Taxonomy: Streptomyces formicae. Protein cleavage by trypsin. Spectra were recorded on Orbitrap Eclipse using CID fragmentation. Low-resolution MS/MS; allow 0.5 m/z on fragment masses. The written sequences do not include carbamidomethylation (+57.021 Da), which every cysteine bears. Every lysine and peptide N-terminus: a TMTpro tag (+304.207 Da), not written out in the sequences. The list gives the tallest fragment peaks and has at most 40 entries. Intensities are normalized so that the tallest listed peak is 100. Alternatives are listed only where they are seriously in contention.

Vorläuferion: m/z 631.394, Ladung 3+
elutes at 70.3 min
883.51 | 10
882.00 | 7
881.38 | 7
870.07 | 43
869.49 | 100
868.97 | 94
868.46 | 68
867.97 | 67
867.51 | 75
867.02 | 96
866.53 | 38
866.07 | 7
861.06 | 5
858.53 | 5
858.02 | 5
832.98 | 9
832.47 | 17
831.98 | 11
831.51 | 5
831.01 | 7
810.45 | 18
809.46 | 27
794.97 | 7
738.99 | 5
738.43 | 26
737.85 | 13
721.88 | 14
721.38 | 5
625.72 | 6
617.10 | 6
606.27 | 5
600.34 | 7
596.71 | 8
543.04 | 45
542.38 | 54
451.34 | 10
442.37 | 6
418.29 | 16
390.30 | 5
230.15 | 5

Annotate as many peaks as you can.
451.34 (y1), 883.51 (y2), 442.37 (y2++), 542.38 (y4++), 738.43 (y7++), 418.29 (b1), 809.46 (b4), 721.88 (b7++), 390.30 (a1)

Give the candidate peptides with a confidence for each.
IFEDTVKK, 99%

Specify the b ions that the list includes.
b1, b4 and b7.

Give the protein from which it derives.
Vanadium chloroperoxidase (KY5_2585c, A0A291Q7Z3), residues 52 to 59.